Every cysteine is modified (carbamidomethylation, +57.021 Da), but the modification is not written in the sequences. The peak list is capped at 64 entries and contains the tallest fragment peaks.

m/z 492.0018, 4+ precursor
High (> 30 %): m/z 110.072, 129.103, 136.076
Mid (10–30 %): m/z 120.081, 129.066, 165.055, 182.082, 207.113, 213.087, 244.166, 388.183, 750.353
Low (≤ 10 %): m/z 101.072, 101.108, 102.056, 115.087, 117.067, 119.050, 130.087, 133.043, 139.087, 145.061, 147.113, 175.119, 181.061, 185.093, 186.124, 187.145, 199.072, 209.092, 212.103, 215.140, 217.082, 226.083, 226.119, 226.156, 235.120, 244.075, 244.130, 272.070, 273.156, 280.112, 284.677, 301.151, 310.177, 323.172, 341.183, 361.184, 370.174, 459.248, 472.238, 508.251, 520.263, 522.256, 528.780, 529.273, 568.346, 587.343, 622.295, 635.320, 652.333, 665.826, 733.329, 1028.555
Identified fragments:
182.082,y1 +Y
310.177,y2 +K
522.256,y4 +PD
145.061,b2 +SG
273.156,b3 +K
388.183,b4 +D
520.263,b9 2+
665.826,b12 2+ +PHG
370.174,b4-H2O
117.067,a2
301.151,int(GKD)
341.183,int(KDP)
652.333,int(PNHFR)
101.108,imm(K)
110.072,imm(H)
120.081,imm(F)
136.076,imm(Y)
Likeliest peptide: SGKDPNHFRPHGLPDKY
Posterior probability: 99%
Elemental formula: C88H129N27O25
Calculated monoisotopic mass: 1963.9653 Da
Precursor mass error: +6.5 ppm
Explained intensity: 33%
Measured neutral mass: 1963.978 Da

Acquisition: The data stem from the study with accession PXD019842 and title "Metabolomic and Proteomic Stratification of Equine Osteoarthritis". The sample was obtained from Equus caballus. Digestion was done with trypsin. The experiment used Q Exactive as its mass spectrometer.